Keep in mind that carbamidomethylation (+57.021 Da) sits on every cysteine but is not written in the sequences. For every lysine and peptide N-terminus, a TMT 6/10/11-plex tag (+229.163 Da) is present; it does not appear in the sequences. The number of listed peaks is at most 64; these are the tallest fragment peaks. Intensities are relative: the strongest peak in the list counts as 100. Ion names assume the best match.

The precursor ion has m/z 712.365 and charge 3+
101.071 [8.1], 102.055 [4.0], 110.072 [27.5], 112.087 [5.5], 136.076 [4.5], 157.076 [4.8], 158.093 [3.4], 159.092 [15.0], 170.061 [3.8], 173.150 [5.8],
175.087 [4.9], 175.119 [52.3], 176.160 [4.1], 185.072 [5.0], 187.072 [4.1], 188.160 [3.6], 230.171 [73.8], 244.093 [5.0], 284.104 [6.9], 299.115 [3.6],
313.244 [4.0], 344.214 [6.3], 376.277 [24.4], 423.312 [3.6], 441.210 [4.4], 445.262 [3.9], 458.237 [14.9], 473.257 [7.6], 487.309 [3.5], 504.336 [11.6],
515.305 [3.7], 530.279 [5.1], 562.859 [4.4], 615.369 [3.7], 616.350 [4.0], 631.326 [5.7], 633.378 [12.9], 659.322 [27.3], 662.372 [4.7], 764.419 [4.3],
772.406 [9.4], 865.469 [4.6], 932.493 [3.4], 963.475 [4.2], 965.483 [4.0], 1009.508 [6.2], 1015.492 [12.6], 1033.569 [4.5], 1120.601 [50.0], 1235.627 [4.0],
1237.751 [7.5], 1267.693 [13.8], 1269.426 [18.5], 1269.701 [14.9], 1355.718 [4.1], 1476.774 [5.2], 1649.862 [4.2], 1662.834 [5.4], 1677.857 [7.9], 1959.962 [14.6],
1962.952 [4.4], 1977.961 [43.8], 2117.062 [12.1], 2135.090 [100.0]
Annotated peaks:
mz,ion
2135.090,parent
230.171,cleaved tag
175.119,y1
1120.601,y8
659.322,b4
458.237,y4
1015.492,b7
772.406,b5
101.071,Imm-Q
1677.857,b11
473.257,b2
344.214,b1
631.326,a4
112.087,Imm-R-NH3
1662.834,y13
1476.774,y11
530.279,b3
1033.569,y7
441.210,y4-NH3
1649.862,a11
102.055,Imm-E
1235.627,y9
445.262,a2
158.093,y1-NH3
Ranked matches:
- NEGEIQDSSMKPADR (confidence 99%)
Modifications: only the fixed ones
Molecular formula: C82[13C]8H149N23[15N]2O32S
Intensity explained: 56%
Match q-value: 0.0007
Residues whose order the peaks leave open: S9-K11, P12-D14

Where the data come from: Biological source: Homo sapiens. The sample: strain: iPSC line with NKX2-1 GFP and SFTPC tdTomato reporters; material: iPSC-derived alveolar epithelial type 2 cells; genotype: doxycycline-inducible KRAS G12D in AAVS1; extract: whole proteome; tmt mix: doxycycline vs vehicle. Enzyme used for proteolysis: trypsin. Run on Q Exactive HF-X. Note that fragments of known charge are reported as if singly charged.